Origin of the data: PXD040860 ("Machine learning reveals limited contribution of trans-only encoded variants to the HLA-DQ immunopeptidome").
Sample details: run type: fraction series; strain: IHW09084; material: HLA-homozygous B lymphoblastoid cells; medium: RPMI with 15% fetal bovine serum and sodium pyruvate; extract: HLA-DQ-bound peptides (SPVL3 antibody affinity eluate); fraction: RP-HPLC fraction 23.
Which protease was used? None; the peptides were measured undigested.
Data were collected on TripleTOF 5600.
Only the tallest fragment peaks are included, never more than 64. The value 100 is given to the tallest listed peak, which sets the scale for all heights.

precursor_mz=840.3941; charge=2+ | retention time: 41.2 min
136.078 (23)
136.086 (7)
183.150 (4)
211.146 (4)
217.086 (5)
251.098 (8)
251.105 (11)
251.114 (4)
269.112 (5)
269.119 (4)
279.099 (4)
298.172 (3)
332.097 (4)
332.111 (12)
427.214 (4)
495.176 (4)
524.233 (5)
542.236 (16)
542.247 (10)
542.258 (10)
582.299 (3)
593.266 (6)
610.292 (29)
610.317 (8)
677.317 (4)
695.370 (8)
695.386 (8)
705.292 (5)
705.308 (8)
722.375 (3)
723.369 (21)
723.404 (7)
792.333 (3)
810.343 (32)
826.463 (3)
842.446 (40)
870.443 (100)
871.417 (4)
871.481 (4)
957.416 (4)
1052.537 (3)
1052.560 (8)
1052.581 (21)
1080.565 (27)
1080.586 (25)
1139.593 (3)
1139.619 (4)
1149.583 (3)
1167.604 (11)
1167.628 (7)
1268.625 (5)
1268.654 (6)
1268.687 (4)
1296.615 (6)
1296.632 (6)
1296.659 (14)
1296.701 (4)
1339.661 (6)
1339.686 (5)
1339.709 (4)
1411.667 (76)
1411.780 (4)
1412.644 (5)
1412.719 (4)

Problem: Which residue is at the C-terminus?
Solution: S, that is, serine.

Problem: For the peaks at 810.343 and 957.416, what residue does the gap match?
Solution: That is a gap of 147.073, so it matches phenylalanine (F) (residue mass 147.068).

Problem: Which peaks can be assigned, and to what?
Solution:
b7: 870.443
b12: 1411.667
a7: 842.446
y7: 810.343
b5: 610.292
b9: 1080.586
imm Y: 136.078
a9: 1052.581
b6: 723.369
b11: 1296.659
y2-H2O: 251.105
b10: 1167.604
internal PLSED: 542.247
internal PLSEDY: 705.308
a11: 1268.654
b5-NH3: 593.266
y2: 269.112
y4-H2O: 495.176
y8: 957.416
a10: 1139.619
b7-NH3 2+: 427.214
y7-H2O: 792.333
a5: 582.299
b10-H2O: 1149.583

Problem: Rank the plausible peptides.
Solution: (pyro)-QDLNRIFPLSEDYS
P(correct): 99%

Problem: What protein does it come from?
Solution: Serglycin (SRGN, P10124), residues 81 to 94.

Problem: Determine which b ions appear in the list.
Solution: b5, b6, b7, b9, b10, b11 and b12.

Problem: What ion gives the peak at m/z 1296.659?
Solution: At m/z 1296.659 the ion is b11, which denotes the first 11 residues (QDLNRIFPLSE), charge 1+.

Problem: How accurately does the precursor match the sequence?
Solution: The expected m/z is 840.3992, making the error -6.1 ppm.